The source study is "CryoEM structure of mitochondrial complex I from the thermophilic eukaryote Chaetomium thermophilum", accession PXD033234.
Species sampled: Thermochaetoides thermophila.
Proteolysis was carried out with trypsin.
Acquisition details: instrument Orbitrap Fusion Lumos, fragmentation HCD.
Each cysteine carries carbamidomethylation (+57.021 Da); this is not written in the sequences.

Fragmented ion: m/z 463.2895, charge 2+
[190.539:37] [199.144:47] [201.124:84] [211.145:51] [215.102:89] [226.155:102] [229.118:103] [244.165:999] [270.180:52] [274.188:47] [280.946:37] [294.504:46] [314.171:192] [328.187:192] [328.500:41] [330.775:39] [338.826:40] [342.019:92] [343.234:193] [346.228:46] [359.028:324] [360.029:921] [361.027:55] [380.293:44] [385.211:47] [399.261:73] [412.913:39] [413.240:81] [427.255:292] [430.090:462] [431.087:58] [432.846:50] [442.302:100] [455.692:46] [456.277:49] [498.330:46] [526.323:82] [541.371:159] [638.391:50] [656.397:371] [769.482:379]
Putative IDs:
1) GVLDVVVPK (secure, 99%)
Mods: none
Bond coverage: 6 of 8
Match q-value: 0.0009
Protein: Putative heat shock protein (CTHT_0042100, G0SAF6)
Location: 174-182
Measured neutral mass: 924.564 Da
Residues whose order the peaks leave open: G1-V2, P8-K9
Peak identities: 244.165 -> y2, 343.234 -> y3, 442.302 -> y4, 541.371 -> y5, 656.397 -> y6, 769.482 -> y7, 270.180 -> b3, 385.211 -> b4, 226.155 -> y2-H2O, 638.391 -> y6-H2O, 314.171 -> int DVV, 328.187 -> int VLD, 413.240 -> int DVVV, 427.255 -> int VLDV